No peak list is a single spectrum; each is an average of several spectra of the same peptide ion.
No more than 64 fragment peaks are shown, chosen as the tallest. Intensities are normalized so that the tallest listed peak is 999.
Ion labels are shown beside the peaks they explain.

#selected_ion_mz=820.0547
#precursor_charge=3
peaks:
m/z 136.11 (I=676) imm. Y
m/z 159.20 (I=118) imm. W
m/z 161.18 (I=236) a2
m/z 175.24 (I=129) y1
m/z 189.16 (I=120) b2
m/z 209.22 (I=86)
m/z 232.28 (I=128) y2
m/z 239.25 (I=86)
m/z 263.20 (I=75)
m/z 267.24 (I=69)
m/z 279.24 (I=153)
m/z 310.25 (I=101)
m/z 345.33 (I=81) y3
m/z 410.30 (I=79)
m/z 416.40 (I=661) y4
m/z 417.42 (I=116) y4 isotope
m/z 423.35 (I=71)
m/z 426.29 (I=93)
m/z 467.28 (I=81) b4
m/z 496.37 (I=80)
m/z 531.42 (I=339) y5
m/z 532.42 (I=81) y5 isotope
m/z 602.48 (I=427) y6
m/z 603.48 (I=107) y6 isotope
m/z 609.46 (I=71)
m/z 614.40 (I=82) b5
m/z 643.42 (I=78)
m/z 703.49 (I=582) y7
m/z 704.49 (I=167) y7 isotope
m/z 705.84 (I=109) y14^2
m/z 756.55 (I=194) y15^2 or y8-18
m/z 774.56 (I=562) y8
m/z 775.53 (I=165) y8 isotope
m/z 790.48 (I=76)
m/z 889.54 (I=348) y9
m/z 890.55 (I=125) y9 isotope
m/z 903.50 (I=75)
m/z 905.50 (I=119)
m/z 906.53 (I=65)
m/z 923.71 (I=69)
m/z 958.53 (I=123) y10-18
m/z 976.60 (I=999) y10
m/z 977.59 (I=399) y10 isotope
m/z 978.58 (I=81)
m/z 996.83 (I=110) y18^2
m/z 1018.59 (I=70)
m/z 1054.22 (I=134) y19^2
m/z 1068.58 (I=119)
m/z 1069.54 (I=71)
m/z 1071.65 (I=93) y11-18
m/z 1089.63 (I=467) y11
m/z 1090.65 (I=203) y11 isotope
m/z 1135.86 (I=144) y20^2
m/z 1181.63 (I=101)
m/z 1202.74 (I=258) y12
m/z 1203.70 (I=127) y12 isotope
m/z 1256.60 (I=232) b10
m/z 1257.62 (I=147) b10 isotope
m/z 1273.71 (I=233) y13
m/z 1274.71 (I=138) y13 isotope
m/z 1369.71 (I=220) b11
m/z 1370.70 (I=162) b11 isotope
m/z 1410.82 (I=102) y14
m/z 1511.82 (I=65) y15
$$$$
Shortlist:
1. GMYDFFWTHALISDATADAIGR 99%
Calculated mass: 2457.1423 Da
Explained intensity: 84%
Order not shown by the fragments: G1-M2, F6-W7

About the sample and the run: Species of origin: Zea mays. Fragmentation by HCD. MS2 resolution: low (0.5 m/z tolerance).